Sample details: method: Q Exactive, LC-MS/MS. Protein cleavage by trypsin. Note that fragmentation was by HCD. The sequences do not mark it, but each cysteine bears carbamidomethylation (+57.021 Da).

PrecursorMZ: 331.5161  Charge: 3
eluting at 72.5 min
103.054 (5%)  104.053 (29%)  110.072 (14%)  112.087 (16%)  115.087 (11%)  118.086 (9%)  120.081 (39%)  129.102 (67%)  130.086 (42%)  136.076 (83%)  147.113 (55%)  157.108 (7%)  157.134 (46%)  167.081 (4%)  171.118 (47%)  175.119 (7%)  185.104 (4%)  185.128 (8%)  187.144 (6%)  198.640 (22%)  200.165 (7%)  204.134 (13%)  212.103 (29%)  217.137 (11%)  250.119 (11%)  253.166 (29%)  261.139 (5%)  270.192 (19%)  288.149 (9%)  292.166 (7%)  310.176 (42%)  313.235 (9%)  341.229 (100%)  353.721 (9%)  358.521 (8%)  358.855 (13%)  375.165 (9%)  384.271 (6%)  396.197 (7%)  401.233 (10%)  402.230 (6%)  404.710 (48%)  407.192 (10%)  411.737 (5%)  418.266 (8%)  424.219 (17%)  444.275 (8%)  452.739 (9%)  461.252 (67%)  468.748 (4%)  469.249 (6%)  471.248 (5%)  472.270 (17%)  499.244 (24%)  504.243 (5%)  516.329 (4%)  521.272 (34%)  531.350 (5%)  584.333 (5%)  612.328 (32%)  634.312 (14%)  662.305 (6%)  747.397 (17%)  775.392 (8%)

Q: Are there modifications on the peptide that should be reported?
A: No, nothing to report.

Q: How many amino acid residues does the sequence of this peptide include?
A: It has 8 residues.

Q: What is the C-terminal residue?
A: Lysine, written K.

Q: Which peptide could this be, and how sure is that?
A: ALRMPNYK, probability 99%

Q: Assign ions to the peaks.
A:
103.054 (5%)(?)  104.053 (29%)(imm M)  110.072 (14%)(?)  112.087 (16%)(imm R-NH3)  115.087 (11%)(?)  118.086 (9%)(?)  120.081 (39%)(?)  129.102 (67%)(y1-H2O)  130.086 (42%)(y1-NH3)  136.076 (83%)(imm Y)  147.113 (55%)(y1)  157.108 (7%)(?)  157.134 (46%)(a2)  167.081 (4%)(?)  171.118 (47%)(b3^2)  175.119 (7%)(?)  185.104 (4%)(?)  185.128 (8%)(b2)  187.144 (6%)(?)  198.640 (22%)(?)  200.165 (7%)(?)  204.134 (13%)(?)  212.103 (29%)(internal-PN)  217.137 (11%)(?)  250.119 (11%)(?)  253.166 (29%)(?)  261.139 (5%)(y4^2)  270.192 (19%)(internal-LR)  288.149 (9%)(internal-RM)  292.166 (7%)(y2-H2O)  310.176 (42%)(y2)  313.235 (9%)(a3)  341.229 (100%)(b3)  353.721 (9%)(?)  358.521 (8%)(?)  358.855 (13%)(?)  375.165 (9%)(internal-PNY)  384.271 (6%)(?)  396.197 (7%)(y6-NH3^2)  401.233 (10%)(internal-LRM)  402.230 (6%)(?)  404.710 (48%)(y6^2)  407.192 (10%)(y3-NH3)  411.737 (5%)(?)  418.266 (8%)(?)  424.219 (17%)(y3)  444.275 (8%)(a4)  452.739 (9%)(y7-NH3^2)  461.252 (67%)(y7^2)  468.748 (4%)(?)  469.249 (6%)(?)  471.248 (5%)(?)  472.270 (17%)(b4)  499.244 (24%)(internal-RMPN)  504.243 (5%)(y4-NH3)  516.329 (4%)(?)  521.272 (34%)(y4)  531.350 (5%)(?)  584.333 (5%)(?)  612.328 (32%)(?)  634.312 (14%)(?)  662.305 (6%)(?)  747.397 (17%)(?)  775.392 (8%)(?)